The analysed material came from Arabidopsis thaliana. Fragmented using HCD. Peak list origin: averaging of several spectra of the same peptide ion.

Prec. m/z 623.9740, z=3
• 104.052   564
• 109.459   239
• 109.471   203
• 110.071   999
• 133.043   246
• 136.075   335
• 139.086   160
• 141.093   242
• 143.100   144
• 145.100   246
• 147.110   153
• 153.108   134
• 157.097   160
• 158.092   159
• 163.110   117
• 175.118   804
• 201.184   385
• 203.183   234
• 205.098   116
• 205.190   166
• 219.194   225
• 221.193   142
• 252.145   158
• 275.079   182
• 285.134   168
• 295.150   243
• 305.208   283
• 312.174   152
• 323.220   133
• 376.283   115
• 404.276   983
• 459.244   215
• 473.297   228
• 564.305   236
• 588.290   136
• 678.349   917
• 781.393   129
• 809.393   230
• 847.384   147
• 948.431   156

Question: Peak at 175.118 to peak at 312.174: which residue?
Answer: Spacing 137.056 -> histidine (H), residue mass 137.059.

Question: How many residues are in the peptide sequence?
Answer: Residues: 12.

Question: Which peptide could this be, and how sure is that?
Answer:
- (itraq8)-VC(cam)NMLTMQEFHR: 99%

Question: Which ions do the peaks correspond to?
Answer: {"104.05": "M immonium", "110.07": "H immonium", "133.04": "C(cam) immonium", "158.09": "y1-NH3", "175.12": "y1", "275.08": "internal-C(cam)N", "285.13": "internal-FH", "295.15": "y2-NH3", "305.21": "tag ion", "312.17": "y2", "376.28": "a1", "404.28": "b1", "459.24": "y3", "564.31": "b2", "588.29": "y4", "678.35": "b3", "781.39": "a4", "809.39": "b4", "847.38": "y6", "948.43": "y7"}

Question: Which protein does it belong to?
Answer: Protochlorophyllide reductase A, chloroplastic (PORA, Q42536), residues 285 to 296 (not unique: other genes encoding it, 1).

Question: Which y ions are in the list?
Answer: y1, y2, y3, y4, y6 and y7.

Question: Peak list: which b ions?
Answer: b1, b2, b3 and b4.

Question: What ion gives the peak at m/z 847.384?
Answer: m/z 847.384 is identified as y6, representing the last 6 residues (MQEFHR), charge 1+.